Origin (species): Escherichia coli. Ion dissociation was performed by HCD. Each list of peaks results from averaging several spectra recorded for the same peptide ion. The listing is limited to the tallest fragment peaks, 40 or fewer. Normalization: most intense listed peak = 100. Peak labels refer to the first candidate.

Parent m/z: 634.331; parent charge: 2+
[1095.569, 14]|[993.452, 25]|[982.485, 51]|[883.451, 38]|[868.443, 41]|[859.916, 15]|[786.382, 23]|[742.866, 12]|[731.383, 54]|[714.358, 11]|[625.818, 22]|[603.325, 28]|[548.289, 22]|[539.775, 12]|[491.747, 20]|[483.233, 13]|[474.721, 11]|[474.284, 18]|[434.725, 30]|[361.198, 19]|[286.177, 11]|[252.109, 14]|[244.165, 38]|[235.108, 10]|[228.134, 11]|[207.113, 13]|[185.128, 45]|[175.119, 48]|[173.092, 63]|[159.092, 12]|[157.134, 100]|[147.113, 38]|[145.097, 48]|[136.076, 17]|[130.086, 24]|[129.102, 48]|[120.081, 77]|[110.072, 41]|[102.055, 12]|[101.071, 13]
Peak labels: 157.134 int AI-28, 173.092 b2, 731.383 y5, 982.485 y7, 175.119 y1, 145.097 a2, 185.128 int AI, 110.072 imm(H), 868.443 y6, 434.725 y6^2, 603.325 y4, 625.818 prec-17^2, 548.289 y8^2, 491.747 y7^2, 361.198 y2, 474.284 y3, 252.109 int NH, 1095.569 y8, 483.233 y7-17^2, 101.071 imm(Q), 539.775 y8-17^2, 102.055 imm(E), 159.092 imm(W), 286.177 b3, 228.134 int IN, 714.358 y5-17
Ranking:
1) TAINHQEIWR, probability 0.99
Mods: none
Chemical formula: C56H86N18O16
Monoisotopic mass: 1266.6469 Da
Explained intensity: 67%
Species: Escherichia coli
Order not fixed by the main ion series: T1-A2